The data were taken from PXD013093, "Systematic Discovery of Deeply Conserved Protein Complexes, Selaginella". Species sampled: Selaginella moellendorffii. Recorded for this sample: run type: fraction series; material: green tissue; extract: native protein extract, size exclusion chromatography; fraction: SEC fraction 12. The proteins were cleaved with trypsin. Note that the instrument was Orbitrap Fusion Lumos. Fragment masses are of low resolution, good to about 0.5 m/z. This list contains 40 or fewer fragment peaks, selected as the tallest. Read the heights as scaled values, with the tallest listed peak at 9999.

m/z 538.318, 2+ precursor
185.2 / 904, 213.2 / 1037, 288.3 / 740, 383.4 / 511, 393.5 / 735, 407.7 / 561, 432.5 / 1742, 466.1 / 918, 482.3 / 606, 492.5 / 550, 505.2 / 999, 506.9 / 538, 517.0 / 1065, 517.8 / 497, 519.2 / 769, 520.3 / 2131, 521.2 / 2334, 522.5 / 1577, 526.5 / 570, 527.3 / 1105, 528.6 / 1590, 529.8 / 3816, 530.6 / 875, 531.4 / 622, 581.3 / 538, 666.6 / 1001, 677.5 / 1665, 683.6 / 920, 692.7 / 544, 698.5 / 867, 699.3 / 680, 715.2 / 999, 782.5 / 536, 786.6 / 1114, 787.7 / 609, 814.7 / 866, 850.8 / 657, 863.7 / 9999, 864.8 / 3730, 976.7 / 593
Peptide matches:
1) VLWNAVVFK (confident)
Theoretical neutral mass: 1074.6226 Da; Intensity explained: 52%; Bonds covered: 6 of 8; Measured neutral mass: 1074.621 Da
Annotation:
  185.2 a2
  213.2 b2
  393.5 y3
  432.5 y7++
  492.5 y4
  529.8 parent-H2O++
  666.6 b6-NH3
  677.5 y6
  683.6 b6
  782.5 b7
  863.7 y7
  864.8 y7 isotope
  976.7 y8